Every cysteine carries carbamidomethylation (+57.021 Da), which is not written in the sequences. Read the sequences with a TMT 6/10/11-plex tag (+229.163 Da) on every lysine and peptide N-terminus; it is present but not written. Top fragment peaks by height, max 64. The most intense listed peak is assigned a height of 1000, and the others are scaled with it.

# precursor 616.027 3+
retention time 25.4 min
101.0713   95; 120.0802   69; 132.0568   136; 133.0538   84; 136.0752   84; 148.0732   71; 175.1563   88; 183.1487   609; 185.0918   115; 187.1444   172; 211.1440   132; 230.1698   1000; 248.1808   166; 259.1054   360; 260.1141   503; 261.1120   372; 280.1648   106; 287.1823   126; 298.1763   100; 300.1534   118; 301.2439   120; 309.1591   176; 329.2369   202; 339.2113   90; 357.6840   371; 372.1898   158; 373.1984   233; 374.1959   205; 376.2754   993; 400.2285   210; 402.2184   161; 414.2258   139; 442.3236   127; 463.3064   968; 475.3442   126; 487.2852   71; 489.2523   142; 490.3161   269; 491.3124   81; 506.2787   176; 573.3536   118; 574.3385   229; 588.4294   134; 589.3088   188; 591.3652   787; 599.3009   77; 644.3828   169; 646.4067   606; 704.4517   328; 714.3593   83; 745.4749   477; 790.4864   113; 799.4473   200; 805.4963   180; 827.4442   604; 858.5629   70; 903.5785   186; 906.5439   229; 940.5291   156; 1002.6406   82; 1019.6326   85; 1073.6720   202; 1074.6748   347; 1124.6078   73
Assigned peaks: 376.2754 y1 +K; 463.3064 y2 +S; 591.3652 y3 +Q; 704.4517 y4 +L; 805.4963 y5 +T; 906.5439 y6 +T; 1019.6326 y7 +L; 402.2184 b2 +GD; 489.2523 b3 +S; 714.3593 b5 +QP; 827.4442 b6 +I; 940.5291 b7 +L; 573.3536 y3-H2O; 574.3385 y3-NH3; 287.1823 y3-H2O++; 599.3009 b4-H2O; 1124.6078 b9-H2O; 799.4473 a6; 101.0713 imm. Q; 230.1698 whole tag
Candidates, best first:
* GDSQPILTTLQSK, probability 0.99
PTMs: only the fixed ones; Chemical formula: C75[13C]8H142N18[15N]2O26; Share of listed intensity explained: 44%; Bond coverage: 10 of 12; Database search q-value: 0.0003; From protein: IQ motif containing GTPase activating protein 2 (IQGAP2, A0A8V0Y7K9); Residues: 637-649; Taxon: Gallus gallus; Neutral mass: 1845.059 Da; Order not shown by the fragments: G1-D2, Q4-P5

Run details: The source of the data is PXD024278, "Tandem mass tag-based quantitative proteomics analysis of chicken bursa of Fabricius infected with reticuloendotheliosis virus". organism=Gallus gallus. Proteolysis: trypsin. The peptide ions were fragmented by HCD; the mass spectrometer was Q Exactive Plus.